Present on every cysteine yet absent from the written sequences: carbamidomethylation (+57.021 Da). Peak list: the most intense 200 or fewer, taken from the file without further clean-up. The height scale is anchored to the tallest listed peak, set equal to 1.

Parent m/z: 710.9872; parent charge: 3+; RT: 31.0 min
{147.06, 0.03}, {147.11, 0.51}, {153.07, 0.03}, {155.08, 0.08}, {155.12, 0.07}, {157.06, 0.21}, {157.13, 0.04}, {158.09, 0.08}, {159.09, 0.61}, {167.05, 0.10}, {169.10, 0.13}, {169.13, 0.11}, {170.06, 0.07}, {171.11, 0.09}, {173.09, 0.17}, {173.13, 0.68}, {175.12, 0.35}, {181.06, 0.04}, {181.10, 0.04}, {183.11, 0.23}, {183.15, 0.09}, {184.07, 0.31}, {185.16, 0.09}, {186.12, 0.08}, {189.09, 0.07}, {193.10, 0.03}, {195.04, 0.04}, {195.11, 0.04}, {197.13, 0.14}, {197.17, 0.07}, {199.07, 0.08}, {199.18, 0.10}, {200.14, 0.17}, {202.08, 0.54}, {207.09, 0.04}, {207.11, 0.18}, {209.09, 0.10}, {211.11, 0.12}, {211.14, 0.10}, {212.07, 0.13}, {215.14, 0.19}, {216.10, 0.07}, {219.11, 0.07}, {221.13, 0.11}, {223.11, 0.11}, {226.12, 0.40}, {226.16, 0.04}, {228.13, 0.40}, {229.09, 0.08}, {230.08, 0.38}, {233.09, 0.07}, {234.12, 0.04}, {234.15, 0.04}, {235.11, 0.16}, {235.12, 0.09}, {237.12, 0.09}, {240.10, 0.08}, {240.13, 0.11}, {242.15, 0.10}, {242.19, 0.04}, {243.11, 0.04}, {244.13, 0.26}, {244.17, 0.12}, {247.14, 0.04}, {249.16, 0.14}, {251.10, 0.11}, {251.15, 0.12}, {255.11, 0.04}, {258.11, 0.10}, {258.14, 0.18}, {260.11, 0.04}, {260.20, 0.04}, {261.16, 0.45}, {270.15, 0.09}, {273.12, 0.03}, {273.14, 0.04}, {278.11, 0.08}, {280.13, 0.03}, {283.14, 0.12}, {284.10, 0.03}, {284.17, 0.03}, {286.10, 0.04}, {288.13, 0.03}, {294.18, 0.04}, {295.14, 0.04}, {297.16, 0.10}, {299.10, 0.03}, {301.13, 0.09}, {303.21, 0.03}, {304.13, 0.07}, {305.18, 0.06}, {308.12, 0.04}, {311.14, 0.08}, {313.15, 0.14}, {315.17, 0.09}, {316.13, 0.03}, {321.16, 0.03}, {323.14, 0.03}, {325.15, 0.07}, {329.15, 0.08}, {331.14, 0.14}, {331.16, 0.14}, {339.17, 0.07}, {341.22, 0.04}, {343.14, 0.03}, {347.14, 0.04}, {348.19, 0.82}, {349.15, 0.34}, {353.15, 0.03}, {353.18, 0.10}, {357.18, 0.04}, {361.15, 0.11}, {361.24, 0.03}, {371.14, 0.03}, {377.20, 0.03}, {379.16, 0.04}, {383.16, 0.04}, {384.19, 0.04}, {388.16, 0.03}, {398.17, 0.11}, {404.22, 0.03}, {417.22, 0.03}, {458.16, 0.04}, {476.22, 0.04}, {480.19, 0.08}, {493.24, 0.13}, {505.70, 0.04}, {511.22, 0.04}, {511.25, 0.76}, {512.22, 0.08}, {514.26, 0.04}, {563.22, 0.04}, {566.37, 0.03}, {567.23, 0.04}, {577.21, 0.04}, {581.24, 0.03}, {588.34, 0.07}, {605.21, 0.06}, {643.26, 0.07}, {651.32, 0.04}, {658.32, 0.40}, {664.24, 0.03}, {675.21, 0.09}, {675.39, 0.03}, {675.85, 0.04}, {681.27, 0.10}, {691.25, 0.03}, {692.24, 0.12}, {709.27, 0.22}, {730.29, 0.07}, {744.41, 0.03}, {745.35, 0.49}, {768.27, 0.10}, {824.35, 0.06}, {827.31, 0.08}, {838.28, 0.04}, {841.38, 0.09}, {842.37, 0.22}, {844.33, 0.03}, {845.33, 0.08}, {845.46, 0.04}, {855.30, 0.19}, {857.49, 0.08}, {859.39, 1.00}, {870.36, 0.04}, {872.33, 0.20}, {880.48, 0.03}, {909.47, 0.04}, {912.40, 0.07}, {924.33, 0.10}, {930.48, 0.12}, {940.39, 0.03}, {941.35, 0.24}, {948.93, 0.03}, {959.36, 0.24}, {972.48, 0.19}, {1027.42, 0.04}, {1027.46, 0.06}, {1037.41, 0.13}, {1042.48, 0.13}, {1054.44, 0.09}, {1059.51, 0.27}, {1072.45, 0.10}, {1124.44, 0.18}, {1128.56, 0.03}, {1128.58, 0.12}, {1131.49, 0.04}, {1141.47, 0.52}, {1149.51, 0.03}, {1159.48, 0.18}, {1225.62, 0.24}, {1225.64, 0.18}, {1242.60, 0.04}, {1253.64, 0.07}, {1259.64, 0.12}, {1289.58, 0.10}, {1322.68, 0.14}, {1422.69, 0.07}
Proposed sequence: NDNNNHYSLSINSFYSNK
Probability: 99%
Mods: none
Chemical formula: C91H131N27O33
Calculated mass: 2129.9403 Da
Precursor mass error: -0.2 ppm
Intensity explained: 50%
Bond coverage: 14 of 17
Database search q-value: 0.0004
Measured neutral mass: 2129.940 Da
Residues whose order the peaks leave open: N1-D2, N5-H6
What each peak is:
ion	m/z
y_1	147.11
internal IN-CO	200.14
a_2	202.08
internal SF-CO	207.11
b_2-H2O	212.07
internal YS-CO	223.11
internal IN	228.13
internal NN	229.09
b_2	230.08
internal YS-H2O	233.09
internal SF	235.11
y_2-NH3	244.13
internal YS	251.10
y_2	261.16
internal HY-CO	273.14
internal FY-CO	283.14
internal SIN-H2O	297.16
internal HY	301.13
internal FY	311.14
internal SIN	315.17
a_3	316.13
internal NSF-H2O	331.14
y_3-NH3	331.16
y_3	348.19
internal NSF	349.15
internal HYS	388.16
internal SFY	398.17
b_4	458.16
internal NNNH	480.19
y_4-H2O	493.24
y_4	511.25
internal NSFY	512.22
y_5	658.32
a_6	681.27
b_6-H2O	691.25
b_6-NH3	692.24
b_6	709.27
y_6	745.35
y_7-H2O	841.38
y_7-NH3	842.37
a_7	844.33
b_7-NH3	855.30
y_7	859.39
b_7	872.33
b_8-H2O	941.35
b_8	959.36
y_8	972.48
y_9-NH3	1042.48
b_9-H2O	1054.44
y_9	1059.51
b_9	1072.45
a_10	1131.49
b_10-H2O	1141.47
b_10	1159.48
y_11-NH3	1242.60
y_11	1259.64
y_12	1422.69

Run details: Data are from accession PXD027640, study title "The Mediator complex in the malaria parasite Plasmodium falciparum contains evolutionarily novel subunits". The sample analysed here came from Plasmodium falciparum 3D7. The study asks whether Plasmodium falciparum has a Mediator complex. It identifies interaction partners of the conserved Mediator subunit PfMed31 by co-immunoprecipitation of HA-tagged PfMed31 from parasites, followed by mass spectrometry. Only one pull-down run is deposited. The sample: strain: 3D7; genotype: PfMed31 HA-tagged; treatment: bait: PfMed31-HA. The sample was digested using trypsin. Which instrument? Q Exactive.